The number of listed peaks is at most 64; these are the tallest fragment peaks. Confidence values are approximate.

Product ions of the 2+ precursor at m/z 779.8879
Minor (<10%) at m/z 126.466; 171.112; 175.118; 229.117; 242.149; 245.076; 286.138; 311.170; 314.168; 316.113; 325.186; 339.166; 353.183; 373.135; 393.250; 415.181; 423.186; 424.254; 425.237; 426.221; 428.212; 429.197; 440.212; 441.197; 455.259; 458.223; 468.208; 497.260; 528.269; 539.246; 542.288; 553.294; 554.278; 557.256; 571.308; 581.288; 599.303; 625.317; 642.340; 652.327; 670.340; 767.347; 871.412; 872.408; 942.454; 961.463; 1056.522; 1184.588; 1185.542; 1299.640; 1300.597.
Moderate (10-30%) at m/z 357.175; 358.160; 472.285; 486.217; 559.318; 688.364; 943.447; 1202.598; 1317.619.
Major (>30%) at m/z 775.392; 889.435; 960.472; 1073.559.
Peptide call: AGLDELANSESPSLR
ID confidence: almost certain, 99%
Mods: none
Chemical formula: C64H107N19O26
Share of listed intensity explained: 90%
Cleavages seen: 10 of 14
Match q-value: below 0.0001
What each peak is: 171.11 is int GL, 175.12 is y(1), 229.12 is int LD, 242.15 is b(3), 245.08 is int DE, 286.14 is int GLD, 314.17 is int ELA, 339.17 is b(4)-H2O, 357.18 is b(4), 358.16 is int LDE, 415.18 is int GLDE, 428.21 is int ELAN, 429.20 is int DELA, 455.26 is y(4)-NH3, 458.22 is a(5), 468.21 is b(5)-H2O, 472.29 is y(4), 486.22 is b(5), 528.27 is y(10)-H2O(2+), 542.29 is y(5)-NH3, 559.32 is y(5), 571.31 is a(6), 581.29 is b(6)-H2O, 599.30 is b(6), 642.34 is a(7), 652.33 is b(7)-H2O, 670.34 is b(7), 688.36 is y(6), 767.35 is b(8)-NH3, 775.39 is y(7), 871.41 is b(9), 872.41 is y(8)-NH3, 889.44 is y(8), 942.45 is y(9)-H2O, 943.45 is y(9)-NH3, 960.47 is y(9), 1056.52 is y(10)-NH3, 1073.56 is y(10), 1184.59 is y(11)-H2O, 1202.60 is y(11), 1300.60 is y(12)-NH3, 1317.62 is y(12)

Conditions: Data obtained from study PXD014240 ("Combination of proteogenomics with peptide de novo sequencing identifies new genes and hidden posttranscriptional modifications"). Source organism: Sordaria macrospora. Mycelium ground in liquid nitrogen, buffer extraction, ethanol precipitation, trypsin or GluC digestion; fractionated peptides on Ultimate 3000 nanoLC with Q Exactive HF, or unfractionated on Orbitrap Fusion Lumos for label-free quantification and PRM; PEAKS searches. Sample conditions: strain: R19027 (wild type); genotype: wild type; genome: PRJNA391581; material: mycelium; time: 7 days; medium: BMM liquid medium; method: trypsin digestion, pH 8. Peptides were produced with trypsin as the protease.